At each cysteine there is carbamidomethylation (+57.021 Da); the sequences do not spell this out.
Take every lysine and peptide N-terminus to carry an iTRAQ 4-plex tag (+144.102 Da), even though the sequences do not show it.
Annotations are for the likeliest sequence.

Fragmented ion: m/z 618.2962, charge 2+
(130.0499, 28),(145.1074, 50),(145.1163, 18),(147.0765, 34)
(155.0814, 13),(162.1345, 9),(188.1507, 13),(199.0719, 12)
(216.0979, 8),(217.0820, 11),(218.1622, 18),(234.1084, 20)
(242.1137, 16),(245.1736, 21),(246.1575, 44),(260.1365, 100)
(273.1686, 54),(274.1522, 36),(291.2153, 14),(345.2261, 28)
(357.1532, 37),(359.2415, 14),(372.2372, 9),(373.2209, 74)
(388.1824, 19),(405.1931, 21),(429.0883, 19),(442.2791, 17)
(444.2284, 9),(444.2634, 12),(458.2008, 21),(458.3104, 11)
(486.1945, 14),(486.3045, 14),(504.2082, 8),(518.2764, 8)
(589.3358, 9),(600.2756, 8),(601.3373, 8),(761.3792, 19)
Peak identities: y1 +Q (147.0765), y2 +S (234.1084), y4 +PG (388.1824), b1 +T (246.1575), b2 +L (359.2415), b4 +TE (589.3358), b6 +GD (761.3792), y1-NH3 (130.0499), y2-H2O (216.0979), y2-NH3 (217.0820), b3-H2O (442.2791), a1 (218.1622), SPG internal (242.1137)
Candidates, best first:
- TLTEGDSPGSQ - 0.99
Precursor error: -1.7 ppm
Explained intensity: 29%
Cleavages seen: 7 of 10
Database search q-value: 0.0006
From protein: Transmembrane ascorbate-dependent reductase CYB561 (CYB561, P49447)
Position in protein: 241-251
Order not fixed by the main ion series: T3-E4, G5-D6, P8-G9

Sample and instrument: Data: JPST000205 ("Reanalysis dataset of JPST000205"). Sample organism: Homo sapiens. Proteins were subjected to digestion with trypsin. Spectrometer: LTQ Orbitrap Velos.